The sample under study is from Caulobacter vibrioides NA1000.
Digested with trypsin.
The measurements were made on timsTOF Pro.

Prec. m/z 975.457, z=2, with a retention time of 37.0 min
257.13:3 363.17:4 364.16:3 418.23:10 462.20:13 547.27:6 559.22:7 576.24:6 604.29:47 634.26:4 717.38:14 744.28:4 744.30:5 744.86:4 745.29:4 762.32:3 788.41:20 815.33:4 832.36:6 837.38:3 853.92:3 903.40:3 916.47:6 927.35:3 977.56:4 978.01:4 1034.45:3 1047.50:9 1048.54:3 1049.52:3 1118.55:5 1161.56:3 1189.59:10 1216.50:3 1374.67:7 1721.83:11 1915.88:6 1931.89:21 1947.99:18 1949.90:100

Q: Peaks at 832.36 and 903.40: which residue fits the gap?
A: Spacing 71.04 -> alanine (A), residue mass 71.04.

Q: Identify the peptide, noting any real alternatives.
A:
#1 DAGFANGQAAMQAIGEGDVK, confident

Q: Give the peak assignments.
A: 257.13 is int GQA | 418.23 is y4+ | 462.20 is b5+ | 547.27 is y5+ | 559.22 is b6-NH3+ | 576.24 is b6+ | 604.29 is y6+ | 717.38 is y7+ | 744.30 is b8-NH3+ | 744.86 is y15++ | 788.41 is y8+ | 815.33 is b9-NH3+ | 832.36 is b9+ | 853.92 is y17++ | 903.40 is b10+ | 916.47 is y9+ | 1034.45 is b11+ | 1118.55 is y11+ | 1189.59 is y12+ | 1216.50 is b13-NH3+ | 1374.67 is y14+ | 1949.90 is precursor+

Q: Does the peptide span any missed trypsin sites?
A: No.

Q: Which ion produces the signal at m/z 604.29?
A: m/z 604.29 represents y6+, namely the last 6 residues (GEGDVK), charge 1+.

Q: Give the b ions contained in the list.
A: b5, b6, b9, b10 and b11.

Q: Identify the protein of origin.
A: Glucokinase (CCNA_02549, A0A0H3CAT2), residues 194 to 213.